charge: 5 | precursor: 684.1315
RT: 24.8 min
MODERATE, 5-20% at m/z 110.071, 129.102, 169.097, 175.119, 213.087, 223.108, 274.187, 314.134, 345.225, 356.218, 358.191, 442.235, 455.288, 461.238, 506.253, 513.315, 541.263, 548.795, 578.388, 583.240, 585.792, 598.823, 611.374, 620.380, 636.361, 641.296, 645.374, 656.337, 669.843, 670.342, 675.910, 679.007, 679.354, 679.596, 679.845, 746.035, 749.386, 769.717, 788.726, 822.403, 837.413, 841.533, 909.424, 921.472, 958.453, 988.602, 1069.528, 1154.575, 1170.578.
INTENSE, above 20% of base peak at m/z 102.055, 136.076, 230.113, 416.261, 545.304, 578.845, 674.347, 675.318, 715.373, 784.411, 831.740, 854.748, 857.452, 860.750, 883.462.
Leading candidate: SLWKDRQPGKWDSSAAGHLDAGESYEEAAVR
ID confidence: fairly high, 90%
Elemental formula: C148H222N44O50
Error: +0.9 ppm
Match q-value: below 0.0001
Measured neutral mass: 3415.621 Da
Order not shown by the fragments: S1-K10, W11-D12, S13-D20
Assignments: imm(Y) 136.076, y5 545.304, y6 674.347, b24³⁺ 860.750, int. SAA 230.113, y4 416.261, b23³⁺ 831.740, imm(E) 102.055, y3 345.225, y1 175.119, b20³⁺ 746.035, b22³⁺ 788.726, y6-H2O 656.337, imm(H) 110.071, b21³⁺ 769.717, b10²⁺ 598.823, y2 274.187, y7 837.413, b12²⁺ 749.386
Probably mixed in: FREVLPDPDTPAPDQVTR/3 at m/z 685.02, with b5 645.374, y6 715.373, b7 857.452, y8 883.462, b9 1069.528, b10 1170.578

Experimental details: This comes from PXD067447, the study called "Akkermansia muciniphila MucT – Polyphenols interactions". Organism of origin: Akkermansia muciniphila ATCC BAA-835. Experimental condition: strain: MucT (ATCC BAA-835); material: cells; medium: basal medium; treatment: vehicle control; time: 21 h. Peptides were generated by digestion with trypsin. Fragment spectra were generated by HCD and measured on Orbitrap Exploris 480.